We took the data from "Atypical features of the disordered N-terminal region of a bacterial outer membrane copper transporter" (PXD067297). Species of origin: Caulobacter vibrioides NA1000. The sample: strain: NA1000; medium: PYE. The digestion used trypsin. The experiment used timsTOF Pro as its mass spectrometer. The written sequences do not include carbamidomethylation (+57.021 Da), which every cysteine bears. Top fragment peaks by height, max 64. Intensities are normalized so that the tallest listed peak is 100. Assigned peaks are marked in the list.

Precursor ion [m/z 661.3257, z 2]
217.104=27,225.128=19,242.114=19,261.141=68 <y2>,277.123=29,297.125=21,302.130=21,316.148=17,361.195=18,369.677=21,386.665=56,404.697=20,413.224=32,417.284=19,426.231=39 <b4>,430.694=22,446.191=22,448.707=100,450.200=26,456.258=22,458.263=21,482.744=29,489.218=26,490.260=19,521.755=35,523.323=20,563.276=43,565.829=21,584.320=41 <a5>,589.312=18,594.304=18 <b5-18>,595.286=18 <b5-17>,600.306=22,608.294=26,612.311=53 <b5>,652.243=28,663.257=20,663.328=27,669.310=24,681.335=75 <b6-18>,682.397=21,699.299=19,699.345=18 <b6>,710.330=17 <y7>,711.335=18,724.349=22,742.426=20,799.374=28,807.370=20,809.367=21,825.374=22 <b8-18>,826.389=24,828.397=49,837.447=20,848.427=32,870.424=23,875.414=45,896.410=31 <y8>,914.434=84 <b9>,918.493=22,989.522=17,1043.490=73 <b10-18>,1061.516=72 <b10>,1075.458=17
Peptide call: QSPLWSGSAFIE
P(correct): 0.80
Competing matches: -